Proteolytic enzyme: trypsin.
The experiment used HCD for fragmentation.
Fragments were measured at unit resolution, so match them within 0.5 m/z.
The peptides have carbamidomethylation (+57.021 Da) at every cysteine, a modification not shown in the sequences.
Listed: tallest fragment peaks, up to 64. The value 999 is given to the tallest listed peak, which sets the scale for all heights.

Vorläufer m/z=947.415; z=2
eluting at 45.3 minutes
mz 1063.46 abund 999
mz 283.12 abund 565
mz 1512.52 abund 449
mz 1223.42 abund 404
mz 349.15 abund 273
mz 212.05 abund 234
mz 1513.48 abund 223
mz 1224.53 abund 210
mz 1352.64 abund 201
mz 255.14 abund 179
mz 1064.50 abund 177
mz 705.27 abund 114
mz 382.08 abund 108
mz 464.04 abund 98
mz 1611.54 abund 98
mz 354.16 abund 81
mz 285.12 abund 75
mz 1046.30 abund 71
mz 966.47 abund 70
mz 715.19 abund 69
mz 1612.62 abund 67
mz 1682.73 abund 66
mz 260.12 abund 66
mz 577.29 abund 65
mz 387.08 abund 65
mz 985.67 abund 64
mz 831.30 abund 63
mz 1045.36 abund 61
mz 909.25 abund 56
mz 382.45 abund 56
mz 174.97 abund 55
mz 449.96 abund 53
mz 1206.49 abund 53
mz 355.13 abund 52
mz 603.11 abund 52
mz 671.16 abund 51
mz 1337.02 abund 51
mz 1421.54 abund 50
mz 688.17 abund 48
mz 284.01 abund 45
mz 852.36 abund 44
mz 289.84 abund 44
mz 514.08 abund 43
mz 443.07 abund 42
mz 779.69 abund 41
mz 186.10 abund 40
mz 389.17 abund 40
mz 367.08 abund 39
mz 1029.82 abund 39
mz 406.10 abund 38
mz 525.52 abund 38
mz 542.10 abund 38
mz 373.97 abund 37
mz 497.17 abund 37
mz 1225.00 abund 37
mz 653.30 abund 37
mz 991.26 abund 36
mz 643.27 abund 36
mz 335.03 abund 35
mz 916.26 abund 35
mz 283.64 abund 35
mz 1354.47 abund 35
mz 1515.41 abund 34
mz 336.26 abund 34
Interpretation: PGGAVCECPGGFQLDSSR, probability 0.99
PTMs: only the fixed ones
Formula: C77H120N24O28S2
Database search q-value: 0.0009
Order not fixed by the main ion series: P1-G3
Fragment annotation:
ion	m/z
y1 +R	174.97
y3 +SS	349.15
y4 +D	464.04
y5 +L	577.29
y6 +Q	705.27
y7 +F	852.36
y8 +G	909.25
y9 +G	966.47
y10 +P	1063.46
y11 +C	1223.42
y12 +E	1352.64
y13 +C	1512.52
y14 +V	1611.54
y15 +A	1682.73
b3 +PGG	212.05
b4 +A	283.12
b5 +V	382.08
b6 +C	542.10
b7 +E	671.16
b8 +C	831.30
y6-NH3	688.17
y10-H2O	1045.36
y11-NH3	1206.49
b7-H2O	653.30
a4	255.14
a5	354.16
a6	514.08
a7	643.27
y10 13C	1064.50
y11 13C	1224.53
y13 13C	1513.48
y14 13C	1612.62